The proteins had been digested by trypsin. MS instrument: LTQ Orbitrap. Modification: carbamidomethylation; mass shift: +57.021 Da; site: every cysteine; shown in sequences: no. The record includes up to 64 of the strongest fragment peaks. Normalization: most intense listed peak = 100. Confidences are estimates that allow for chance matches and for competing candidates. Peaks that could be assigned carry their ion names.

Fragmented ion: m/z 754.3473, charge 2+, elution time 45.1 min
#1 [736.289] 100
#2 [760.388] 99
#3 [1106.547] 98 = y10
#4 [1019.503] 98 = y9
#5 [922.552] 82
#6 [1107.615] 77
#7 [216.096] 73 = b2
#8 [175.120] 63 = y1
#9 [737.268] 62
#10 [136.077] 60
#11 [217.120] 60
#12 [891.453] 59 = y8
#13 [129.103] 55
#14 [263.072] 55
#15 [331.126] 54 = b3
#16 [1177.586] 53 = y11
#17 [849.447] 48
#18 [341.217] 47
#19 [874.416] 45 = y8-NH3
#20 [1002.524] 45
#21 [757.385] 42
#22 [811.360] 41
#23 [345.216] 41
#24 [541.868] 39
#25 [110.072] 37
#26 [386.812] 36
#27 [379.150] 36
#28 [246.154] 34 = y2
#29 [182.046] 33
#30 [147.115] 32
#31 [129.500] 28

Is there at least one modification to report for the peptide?
None.

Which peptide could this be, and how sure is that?
TNDASQMMQGVVAR
Reliability: fairly high

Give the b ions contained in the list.
b2 and b3.

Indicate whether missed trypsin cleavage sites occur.
None were missed.

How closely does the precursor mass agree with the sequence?
Calculated m/z: 754.3532; error: -7.9 ppm.